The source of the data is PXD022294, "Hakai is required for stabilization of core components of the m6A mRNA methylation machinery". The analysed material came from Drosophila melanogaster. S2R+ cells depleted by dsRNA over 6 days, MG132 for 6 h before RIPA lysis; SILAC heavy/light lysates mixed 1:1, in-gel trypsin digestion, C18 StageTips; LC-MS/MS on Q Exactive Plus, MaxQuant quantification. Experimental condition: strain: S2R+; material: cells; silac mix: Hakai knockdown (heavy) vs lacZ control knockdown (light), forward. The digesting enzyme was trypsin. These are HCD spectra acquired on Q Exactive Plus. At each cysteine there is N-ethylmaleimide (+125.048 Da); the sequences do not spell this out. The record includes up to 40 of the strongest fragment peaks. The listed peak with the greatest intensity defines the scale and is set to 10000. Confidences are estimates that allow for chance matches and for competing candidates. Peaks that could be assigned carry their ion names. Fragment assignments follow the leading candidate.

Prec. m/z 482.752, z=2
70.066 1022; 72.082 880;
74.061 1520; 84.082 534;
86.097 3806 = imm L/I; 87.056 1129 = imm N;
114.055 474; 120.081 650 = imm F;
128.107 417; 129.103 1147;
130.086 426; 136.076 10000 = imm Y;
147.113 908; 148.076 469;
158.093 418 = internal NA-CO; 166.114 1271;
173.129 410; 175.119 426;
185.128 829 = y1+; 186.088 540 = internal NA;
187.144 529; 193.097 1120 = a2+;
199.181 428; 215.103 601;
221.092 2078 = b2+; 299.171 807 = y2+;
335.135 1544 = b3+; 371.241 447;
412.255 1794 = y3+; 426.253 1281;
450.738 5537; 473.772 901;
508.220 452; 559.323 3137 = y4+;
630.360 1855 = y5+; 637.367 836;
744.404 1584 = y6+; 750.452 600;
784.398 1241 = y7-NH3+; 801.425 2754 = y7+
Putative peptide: YGNAFLNR[Label:13C(6)15N(4)]
Posterior probability: 0.90
Modifications: a heavy SILAC label on R8
Formula: C37[13C]6H63N9[15N]4O12
Share of listed intensity explained: 62%
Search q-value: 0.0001
Protein: AT21416p (Past1, Q8T8W3)
Organism: Drosophila melanogaster
Order not shown by the fragments: none